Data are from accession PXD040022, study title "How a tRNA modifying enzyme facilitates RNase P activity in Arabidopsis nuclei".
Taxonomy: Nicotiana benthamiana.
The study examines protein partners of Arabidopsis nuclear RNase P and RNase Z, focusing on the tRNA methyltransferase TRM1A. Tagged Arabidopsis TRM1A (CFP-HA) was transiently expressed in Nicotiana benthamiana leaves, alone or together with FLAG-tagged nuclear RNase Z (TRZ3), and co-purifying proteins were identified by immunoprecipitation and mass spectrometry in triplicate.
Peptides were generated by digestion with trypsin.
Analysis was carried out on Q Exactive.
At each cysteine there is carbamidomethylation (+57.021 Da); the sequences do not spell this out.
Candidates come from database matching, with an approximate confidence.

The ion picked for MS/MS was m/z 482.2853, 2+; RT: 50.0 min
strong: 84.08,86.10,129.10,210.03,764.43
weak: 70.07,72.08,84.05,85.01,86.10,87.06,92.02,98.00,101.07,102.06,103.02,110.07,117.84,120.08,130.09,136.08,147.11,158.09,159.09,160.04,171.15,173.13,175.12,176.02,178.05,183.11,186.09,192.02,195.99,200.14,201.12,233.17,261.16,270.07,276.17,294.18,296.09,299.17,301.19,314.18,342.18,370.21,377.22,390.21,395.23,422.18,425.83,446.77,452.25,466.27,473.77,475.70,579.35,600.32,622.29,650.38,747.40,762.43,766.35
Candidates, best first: {"AKNAIATFK": "confident"}
Molecular formula: C44H74N12O12
Precursor mass error: +1.2 ppm
Matched intensity: 64%
Backbone bonds with an ion: 8 of 8
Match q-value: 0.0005
Order not shown by the fragments: none
Identified fragments: K-NH3 immonium at 84.08, L/I immonium at 86.10, N immonium at 87.06, F immonium at 120.08, y1-H2O at 129.10, y1-NH3 at 130.09, y1 at 147.11, b2-NH3 at 183.11, b2 at 200.14, y2 at 294.18, internal NAI at 299.17, b3 at 314.18, internal NAIA at 370.21, y3-H2O at 377.22, y3 at 395.23, y8²⁺ at 446.77, y4 at 466.27, prec-NH3²⁺ at 473.77, y5 at 579.35, y6 at 650.38, y7-NH3 at 747.40, y7 at 764.43